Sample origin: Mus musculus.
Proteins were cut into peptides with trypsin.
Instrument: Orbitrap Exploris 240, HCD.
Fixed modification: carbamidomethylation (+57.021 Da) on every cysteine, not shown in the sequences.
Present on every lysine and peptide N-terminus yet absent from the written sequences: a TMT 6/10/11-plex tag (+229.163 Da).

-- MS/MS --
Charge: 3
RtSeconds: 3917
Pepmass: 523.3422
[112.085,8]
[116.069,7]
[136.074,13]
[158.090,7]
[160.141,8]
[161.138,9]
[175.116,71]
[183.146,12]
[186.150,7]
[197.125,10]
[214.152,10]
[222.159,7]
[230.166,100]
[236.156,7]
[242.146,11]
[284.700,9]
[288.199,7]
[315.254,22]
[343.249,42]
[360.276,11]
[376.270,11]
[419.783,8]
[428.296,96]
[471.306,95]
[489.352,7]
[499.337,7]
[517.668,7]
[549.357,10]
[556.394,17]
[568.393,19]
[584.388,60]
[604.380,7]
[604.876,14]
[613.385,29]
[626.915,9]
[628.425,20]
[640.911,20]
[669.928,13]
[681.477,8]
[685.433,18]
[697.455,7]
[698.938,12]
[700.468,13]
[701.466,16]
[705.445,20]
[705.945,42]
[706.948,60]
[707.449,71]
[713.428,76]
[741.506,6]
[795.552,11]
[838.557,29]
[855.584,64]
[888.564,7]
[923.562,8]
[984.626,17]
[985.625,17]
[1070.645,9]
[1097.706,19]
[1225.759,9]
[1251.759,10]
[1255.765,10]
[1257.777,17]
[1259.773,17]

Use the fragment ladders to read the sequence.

The precursor appears at m/z 523.3422 with charge 3+; its neutral mass is 1567.005 Da.

Beginning at water plus a proton (19.018), read the y ions from the C-terminus:
y1 175.116: +156.098 = R
y2 288.199: +113.083 = L/I
y? 855.584: +567.385 = a gap, left open
y? 984.626: +129.042 = E
y? 1097.706: +113.080 = L/I
y? 1225.759: +128.053 = Q
Remainder from the last y ion to MH+: 342.25 = L/I with the terminal +229.16

Reading the b ions from the N-terminus, with a proton (1.007) as the start:
b1 343.249: +342.242 = L/I with the terminal +229.16
b2 471.306: +128.057 = Q
b3 584.388: +113.082 = L/I
b4 713.428: +129.040 = E
b6 923.562: +210.134 = possibly L/I + P (order not shown)
What is left from the last b ion to MH+ less water: 626.44 = a gap, left open

The complement of y 288.199 lies 357.26 from b 923.562: K(+229.16)

Sequence with mass gaps: LQLE<210.134>KLR. L is written for L/I.

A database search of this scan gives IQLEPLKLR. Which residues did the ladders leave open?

PL weighs 210.137, for the gap of 210.134.
Peptide mass: 1567.023 Da (calculated).

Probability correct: 99%
Marked peaks: 230.166 intact tag; 428.296 y5^2; 471.306 b2; 713.428 b4; 175.116 y1; 855.584 y5; 584.388 b3; 343.249 b1; 838.557 y5-NH3; 613.385 y8^2; 315.254 a1; 628.425 y3-NH3; 640.911 b7^2; 568.393 internal-PLK; 1097.706 y7; 685.433 a4; 985.625 y6 isotope; 556.394 a3; 984.626 y6; 604.876 y8-NH3^2; 242.146 internal-QL; 549.357 y7^2; 214.152 internal-QL-CO; 1225.759 y8; 419.783 y5-NH3^2; 112.085 Imm-R-NH3; 681.477 internal-PLKL; 923.562 b6; 697.455 b8^2; 158.090 y1-NH3; 604.380 y8-H2O^2; 517.668 p-NH3^3; 288.199 y2; 741.506 y4-NH3